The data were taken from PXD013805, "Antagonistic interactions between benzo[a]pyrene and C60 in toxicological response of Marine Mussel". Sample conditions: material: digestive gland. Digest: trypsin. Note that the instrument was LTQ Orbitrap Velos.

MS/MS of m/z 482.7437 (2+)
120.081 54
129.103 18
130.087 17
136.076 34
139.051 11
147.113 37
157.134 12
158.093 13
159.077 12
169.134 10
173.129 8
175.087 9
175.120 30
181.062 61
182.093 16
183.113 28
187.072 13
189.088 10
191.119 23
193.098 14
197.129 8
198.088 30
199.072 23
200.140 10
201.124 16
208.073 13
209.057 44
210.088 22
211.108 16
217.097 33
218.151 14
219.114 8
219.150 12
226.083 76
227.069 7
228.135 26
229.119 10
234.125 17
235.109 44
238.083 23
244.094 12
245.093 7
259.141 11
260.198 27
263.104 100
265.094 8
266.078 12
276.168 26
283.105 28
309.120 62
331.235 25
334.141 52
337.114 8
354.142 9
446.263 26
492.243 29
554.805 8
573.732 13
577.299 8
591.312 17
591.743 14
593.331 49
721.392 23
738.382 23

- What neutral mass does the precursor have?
  The value is 963.473 Da, the product of (m/z − 1.00728) and 2.

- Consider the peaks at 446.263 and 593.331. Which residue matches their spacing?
  gap=147.068; residue=phenylalanine (F); residue mass=147.068

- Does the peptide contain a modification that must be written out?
  No, there is none to report.

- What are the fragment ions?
  147.113 [y1 +K], 260.198 [y2 +I], 331.235 [y3 +A], 446.263 [y4 +D], 593.331 [y5 +F], 721.392 [y7 +GA], 244.094 [b2 +EN], 129.103 [y1-H2O], 130.087 [y1-NH3], 226.083 [b2-H2O], 227.069 [b2-NH3], 283.105 [b3-H2O], 354.142 [b4-H2O], 334.141 [int(AFD)], 120.081 [Imm-F]

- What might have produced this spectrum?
  ENGAFDAIK
Certainty: very high
Competing matches: nothing close

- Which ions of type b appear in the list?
  b2.

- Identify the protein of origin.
  C-1-tetrahydrofolate synthase, cytoplasmic (MGAL_10B025990, A0A8B6GBK5), residues 774 to 782.